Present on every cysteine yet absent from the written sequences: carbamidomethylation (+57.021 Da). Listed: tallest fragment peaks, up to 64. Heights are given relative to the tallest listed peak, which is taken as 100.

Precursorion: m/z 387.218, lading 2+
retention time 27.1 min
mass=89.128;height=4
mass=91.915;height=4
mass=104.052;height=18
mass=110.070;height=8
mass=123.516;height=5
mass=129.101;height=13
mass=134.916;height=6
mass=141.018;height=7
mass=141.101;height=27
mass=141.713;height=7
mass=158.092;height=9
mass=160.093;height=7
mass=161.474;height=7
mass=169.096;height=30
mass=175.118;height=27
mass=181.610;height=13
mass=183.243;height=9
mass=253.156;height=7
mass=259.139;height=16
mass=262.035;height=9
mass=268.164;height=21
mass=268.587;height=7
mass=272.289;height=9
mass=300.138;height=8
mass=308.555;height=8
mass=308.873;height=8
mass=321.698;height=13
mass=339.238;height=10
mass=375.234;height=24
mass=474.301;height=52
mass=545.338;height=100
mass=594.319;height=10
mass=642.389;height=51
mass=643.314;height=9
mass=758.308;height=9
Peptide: MPAVISR
Certainty: very strong
Modifications: none | Elemental formula: C33H60N10O9S | Monoisotopic mass: 772.4265 Da | Explained intensity: 67% | Cleavages seen: 5 of 6 | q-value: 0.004 | Observed mass: 772.421 Da | Order not fixed by the main ion series: I5-S6
What each peak is: 104.052 (immonium M) | 141.101 (int PA-CO) | 158.092 (y_1-NH3) | 169.096 (int PA) | 175.118 (y_1) | 268.164 (int PAV) | 300.138 (b_3) | 321.698 (y_6++) | 375.234 (y_3) | 474.301 (y_4) | 545.338 (y_5) | 642.389 (y_6)

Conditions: Proteolysis was carried out with trypsin. Fragmentation by HCD; spectra measured on Orbitrap Fusion Lumos.